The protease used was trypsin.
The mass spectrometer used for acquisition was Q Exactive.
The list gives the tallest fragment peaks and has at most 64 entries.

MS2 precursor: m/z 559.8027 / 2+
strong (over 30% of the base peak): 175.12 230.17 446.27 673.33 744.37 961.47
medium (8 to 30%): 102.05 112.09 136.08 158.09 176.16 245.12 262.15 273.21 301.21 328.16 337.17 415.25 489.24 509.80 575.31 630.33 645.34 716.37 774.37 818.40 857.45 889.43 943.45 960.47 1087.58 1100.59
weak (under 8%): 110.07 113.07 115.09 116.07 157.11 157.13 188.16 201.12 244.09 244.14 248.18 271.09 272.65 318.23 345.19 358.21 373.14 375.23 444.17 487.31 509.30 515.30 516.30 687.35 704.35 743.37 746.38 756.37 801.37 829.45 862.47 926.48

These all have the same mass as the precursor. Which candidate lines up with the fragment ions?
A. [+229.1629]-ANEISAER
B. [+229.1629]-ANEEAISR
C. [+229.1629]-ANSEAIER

Which one? B, [+229.1629]-ANEEAISR.

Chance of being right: 99%
Annotated peaks:
ion	m/z
b5	744.37
y1	175.12
cleaved tag	230.17
b4	673.33
y4	446.27
y2-NH3	245.12
b6	857.45
y1-NH3	158.09
Imm-R-NH3	112.09
y5	575.31
b1	301.21
y7	818.40
a1	273.21
a4	645.34
a5	716.37
b2	415.25
Imm-E	102.05
y2	262.15
y6	704.35
y3	375.23
a3	516.30
y7-NH3	801.37
a6	829.45
y3-NH3	358.21
y1-H2O	157.11
internal NEEA	444.17
internal IS	201.12
internal NE	244.09
y2-H2O	244.14
b7-H2O	926.48
internal NEE	373.14